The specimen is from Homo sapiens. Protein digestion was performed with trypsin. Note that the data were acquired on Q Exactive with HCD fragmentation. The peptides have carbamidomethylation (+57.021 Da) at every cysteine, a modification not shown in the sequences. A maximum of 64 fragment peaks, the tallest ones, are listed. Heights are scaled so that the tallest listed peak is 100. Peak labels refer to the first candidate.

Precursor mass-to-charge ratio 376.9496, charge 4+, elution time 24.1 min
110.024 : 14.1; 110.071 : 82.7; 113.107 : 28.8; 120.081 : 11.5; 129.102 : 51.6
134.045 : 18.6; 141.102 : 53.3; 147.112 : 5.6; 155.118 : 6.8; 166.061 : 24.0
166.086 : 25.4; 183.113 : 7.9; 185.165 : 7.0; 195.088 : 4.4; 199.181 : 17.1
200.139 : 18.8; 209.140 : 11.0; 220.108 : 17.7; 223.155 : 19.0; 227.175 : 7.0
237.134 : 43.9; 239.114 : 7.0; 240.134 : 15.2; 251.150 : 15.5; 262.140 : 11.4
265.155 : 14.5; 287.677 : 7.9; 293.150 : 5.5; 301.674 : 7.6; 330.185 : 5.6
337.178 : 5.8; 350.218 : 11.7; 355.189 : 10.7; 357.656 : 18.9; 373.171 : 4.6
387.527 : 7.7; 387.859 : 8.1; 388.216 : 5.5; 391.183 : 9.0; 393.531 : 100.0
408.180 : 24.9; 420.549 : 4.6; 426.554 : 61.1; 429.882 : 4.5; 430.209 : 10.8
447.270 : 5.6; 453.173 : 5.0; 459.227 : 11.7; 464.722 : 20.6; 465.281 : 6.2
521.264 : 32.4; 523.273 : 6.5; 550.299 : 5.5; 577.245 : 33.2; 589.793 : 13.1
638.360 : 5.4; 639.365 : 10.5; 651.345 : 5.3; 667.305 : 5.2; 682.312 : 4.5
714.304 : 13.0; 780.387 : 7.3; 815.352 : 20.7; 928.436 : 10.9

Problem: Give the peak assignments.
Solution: {"y10+++": 393.531, "imm. H": 110.071, "y11+++": 426.554, "VH internal": 237.134, "y5": 577.245, "y9++": 521.264, "y7++": 408.180, "y7": 815.352, "y8++": 464.722, "HI-CO internal": 223.155, "y6++": 357.656, "a2": 200.139, "y1": 134.045, "II-CO internal": 199.181, "HI internal": 251.150, "y10++": 589.793, "y6": 714.304, "LVH internal": 350.218, "y2": 262.140, "VH-CO internal": 209.140, "y8": 928.436, "y3": 391.183, "TH internal": 239.114, "II internal": 227.175, "HIIT internal": 465.281, "HGEE internal": 453.173, "y3-H2O": 373.171, "HG internal": 195.088}

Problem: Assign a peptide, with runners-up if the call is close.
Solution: NLVHIITHGEEKD
How sure: 0.99

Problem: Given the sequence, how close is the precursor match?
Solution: We calculate m/z 376.9493, so the error is +0.8 ppm.

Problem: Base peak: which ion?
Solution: The ion y10+++ accounts for m/z 393.531: the last 10 residues (HIITHGEEKD), charge 3+.

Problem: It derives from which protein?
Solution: Myosin regulatory light chain 2, ventricular/cardiac muscle isoform (MYL2, P10916), residues 154 to 166.

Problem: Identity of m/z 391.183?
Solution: The peak at m/z 391.183 is y3: the last 3 residues (EKD), charge 1+.